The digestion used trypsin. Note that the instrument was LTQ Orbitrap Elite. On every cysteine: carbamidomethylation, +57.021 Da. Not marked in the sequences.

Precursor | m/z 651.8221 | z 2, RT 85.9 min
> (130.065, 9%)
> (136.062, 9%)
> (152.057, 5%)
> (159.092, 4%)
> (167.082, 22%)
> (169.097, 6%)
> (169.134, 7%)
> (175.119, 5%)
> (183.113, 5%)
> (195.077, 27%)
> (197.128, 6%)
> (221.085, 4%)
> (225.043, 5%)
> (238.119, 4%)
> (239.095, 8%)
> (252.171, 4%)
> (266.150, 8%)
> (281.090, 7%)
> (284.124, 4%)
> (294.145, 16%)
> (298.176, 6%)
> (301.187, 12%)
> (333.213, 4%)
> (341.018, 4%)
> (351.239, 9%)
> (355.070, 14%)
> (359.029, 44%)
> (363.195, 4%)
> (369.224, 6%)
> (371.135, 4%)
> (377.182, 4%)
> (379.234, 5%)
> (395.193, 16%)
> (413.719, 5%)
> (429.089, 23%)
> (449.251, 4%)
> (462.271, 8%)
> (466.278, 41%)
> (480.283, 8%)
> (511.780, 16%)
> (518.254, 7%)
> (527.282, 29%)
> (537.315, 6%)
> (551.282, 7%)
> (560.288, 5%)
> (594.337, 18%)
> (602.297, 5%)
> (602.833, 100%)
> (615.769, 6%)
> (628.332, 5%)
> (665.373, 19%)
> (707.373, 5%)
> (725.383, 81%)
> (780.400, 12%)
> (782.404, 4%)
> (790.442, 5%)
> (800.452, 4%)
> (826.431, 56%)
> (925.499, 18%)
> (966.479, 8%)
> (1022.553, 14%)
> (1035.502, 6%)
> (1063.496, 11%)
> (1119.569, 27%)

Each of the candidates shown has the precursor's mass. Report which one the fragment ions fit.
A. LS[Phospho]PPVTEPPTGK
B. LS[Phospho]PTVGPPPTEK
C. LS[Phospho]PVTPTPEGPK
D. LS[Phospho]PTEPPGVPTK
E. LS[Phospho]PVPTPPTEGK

C - LS[Phospho]PVTPTPEGPK.

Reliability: 0.99
Peaks accounted for: int PV-CO at 169.134, b2-H3PO4 at 183.113, int PV at 197.128, b2 at 281.090, int PEG at 284.124, int PVT at 298.176, y3 at 301.187, y7++ at 363.195, b4-H3PO4 at 379.234, y8++ at 413.719, b5-H3PO4 at 480.283, y10++ at 511.780, y5 at 527.282, precursor-H3PO4++ at 602.833, y6 at 628.332, y7-H2O at 707.373, y7 at 725.383, y8 at 826.431, y9 at 925.499, y10 at 1022.553